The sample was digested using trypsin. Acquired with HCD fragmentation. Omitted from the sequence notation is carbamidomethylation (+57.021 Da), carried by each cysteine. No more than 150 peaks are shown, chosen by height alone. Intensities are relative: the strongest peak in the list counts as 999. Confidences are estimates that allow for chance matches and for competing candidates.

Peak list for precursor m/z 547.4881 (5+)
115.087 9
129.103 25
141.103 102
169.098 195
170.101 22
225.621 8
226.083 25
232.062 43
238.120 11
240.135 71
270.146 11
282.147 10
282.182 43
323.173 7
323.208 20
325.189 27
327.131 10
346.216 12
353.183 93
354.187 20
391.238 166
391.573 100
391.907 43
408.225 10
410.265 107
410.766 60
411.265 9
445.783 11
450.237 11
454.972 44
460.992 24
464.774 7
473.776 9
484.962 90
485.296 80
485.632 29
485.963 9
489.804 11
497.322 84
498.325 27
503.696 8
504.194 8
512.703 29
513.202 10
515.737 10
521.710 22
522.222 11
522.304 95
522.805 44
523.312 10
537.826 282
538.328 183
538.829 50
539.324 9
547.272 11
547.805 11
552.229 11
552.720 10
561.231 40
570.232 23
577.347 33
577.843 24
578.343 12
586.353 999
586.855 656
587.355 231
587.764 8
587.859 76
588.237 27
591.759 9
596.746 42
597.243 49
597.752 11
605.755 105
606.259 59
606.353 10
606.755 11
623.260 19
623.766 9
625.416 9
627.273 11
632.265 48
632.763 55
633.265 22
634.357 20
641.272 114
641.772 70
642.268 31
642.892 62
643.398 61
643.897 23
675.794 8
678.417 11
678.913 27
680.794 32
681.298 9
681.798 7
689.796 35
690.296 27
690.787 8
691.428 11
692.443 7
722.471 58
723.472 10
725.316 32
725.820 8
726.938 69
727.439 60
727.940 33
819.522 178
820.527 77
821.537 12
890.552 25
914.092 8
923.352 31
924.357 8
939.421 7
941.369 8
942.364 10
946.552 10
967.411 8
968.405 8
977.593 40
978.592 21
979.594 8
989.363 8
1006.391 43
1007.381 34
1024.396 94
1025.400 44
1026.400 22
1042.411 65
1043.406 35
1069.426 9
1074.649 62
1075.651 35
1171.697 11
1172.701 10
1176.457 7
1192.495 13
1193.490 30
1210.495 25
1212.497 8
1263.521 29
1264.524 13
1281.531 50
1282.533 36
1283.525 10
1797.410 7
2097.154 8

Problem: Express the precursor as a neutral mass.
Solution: 2732.404 Da, i.e. (m/z − 1.00728) × 5.

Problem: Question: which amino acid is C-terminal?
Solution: That is lysine (K).

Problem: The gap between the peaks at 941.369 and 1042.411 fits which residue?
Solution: The gap amounts to 101.042; the matching residue is threonine (T) at residue mass 101.048.

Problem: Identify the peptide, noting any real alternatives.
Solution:
  ENTENHSETPAAPALPPSAPPKPRPK | 99%

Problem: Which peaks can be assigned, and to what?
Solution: y1-H2O = 129.103 | internal PA-CO = 141.103 | internal PA = 169.098 | internal PA iso1 = 170.101 | b2-H2O = 226.083 | internal PAA = 240.135 | internal TPA = 270.146 | internal PPS = 282.147 | internal PAL = 282.182 | internal PPK = 323.208 | b3-H2O = 327.131 | internal PPSA = 353.183 | internal PPSA iso1 = 354.187 | y11+++ = 391.238 | y11+++ iso1 = 391.573 | y11+++ iso2 = 391.907 | internal PAAPA = 408.225 | y7++ = 410.265 | y7++ iso1 = 410.766 | y7++ iso2 = 411.265 | y8++ = 445.783 | internal PPSAP = 450.237 | y14+++ = 484.962 | y14+++ iso1 = 485.296 | y14+++ iso2 = 485.632 | y14+++ iso3 = 485.963 | y4 = 497.322 | y4 iso1 = 498.325 | b9-H2O++ = 512.703 | b9-H2O++ iso1 = 513.202 | b9++ = 521.710 | y10++ = 537.826 | y10++ iso1 = 538.328 | y10++ iso2 = 538.829 | b10-H2O++ = 561.231 | b10++ = 570.232 | y11-H2O++ = 577.347 | y11-H2O++ iso1 = 577.843 | y11-H2O++ iso2 = 578.343 | y11++ = 586.353 | y11++ iso1 = 586.855 | y11++ iso2 = 587.355 | y11++ iso3 = 587.859 | b11-H2O++ = 596.746 | b11-NH3++ = 597.243 | b11++ = 605.755 | b11++ iso1 = 606.259 | b11++ iso2 = 606.755 | y5 = 625.416 | b12-H2O++ = 632.265 | b12-NH3++ = 632.763 | b12-NH3++ iso1 = 633.265 | b12++ = 641.272 | b12++ iso1 = 641.772 | y12++ = 642.892 | y12++ iso1 = 643.398 | y12++ iso2 = 643.897 | y13++ = 678.417 | b13-H2O++ = 680.794 | b13-H2O++ iso1 = 681.298 | b13-H2O++ iso2 = 681.798 | b13++ = 689.796 | b13++ iso1 = 690.296 | y6 = 722.471 | y6 iso1 = 723.472 | b14++ = 725.316 | b14++ iso1 = 725.820 | y14++ = 726.938 | y14++ iso1 = 727.439 | y14++ iso2 = 727.940 | y7 = 819.522 | y7 iso1 = 820.527 | y7 iso2 = 821.537 | y8 = 890.552 | b8-H2O = 923.352 | b8-H2O iso1 = 924.357 | b8 = 941.369 | b8 iso1 = 942.364 | y9 = 977.593 | y9 iso1 = 978.592 | y9 iso2 = 979.594 | b9-H2O = 1024.396 | b9-H2O iso1 = 1025.400 | b9-H2O iso2 = 1026.400 | b9 = 1042.411 | b9 iso1 = 1043.406 | y10 = 1074.649 | y10 iso1 = 1075.651 | y11 = 1171.697 | y11 iso1 = 1172.701 | b11-H2O = 1192.495 | b11 = 1210.495 | b12-H2O = 1263.521 | b12-H2O iso1 = 1264.524 | b12 = 1281.531 | b12 iso1 = 1282.533 | b12 iso2 = 1283.525

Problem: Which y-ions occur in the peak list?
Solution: y4, y5, y6, y7, y8, y9, y10, y11, y12, y13 and y14.